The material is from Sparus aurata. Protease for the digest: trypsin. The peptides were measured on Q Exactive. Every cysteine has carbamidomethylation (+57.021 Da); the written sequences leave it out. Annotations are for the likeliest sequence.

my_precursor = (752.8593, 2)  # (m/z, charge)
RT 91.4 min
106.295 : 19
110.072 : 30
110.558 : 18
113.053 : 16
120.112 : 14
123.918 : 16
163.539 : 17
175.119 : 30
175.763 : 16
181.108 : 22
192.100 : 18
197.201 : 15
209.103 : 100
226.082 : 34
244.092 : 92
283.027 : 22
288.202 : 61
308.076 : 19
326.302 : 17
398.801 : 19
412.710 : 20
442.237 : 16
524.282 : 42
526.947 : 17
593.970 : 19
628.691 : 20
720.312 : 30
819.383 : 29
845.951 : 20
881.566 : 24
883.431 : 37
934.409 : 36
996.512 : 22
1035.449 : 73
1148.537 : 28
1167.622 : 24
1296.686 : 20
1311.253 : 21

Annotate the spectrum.
* 175.12 = y1
* 288.20 = y2
* 720.31 = y6
* 819.38 = y7
* 934.41 = y8
* 1035.45 = y9
* 1148.54 = y10
* 244.09 = b2
* 226.08 = b2-H2O

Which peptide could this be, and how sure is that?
{"ENILTDVDSDDLR": "99%"}

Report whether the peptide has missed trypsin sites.
No site was missed.

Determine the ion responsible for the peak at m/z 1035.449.
For m/z 1035.449, the assignment is y9: the last 9 residues (TDVDSDDLR), charge 1+.

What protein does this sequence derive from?
Enoyl-CoA hydratase domain-containing protein 3, mitochondrial (ECHDC3, A0A671XYS3), residues 69 to 81.

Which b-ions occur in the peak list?
b2.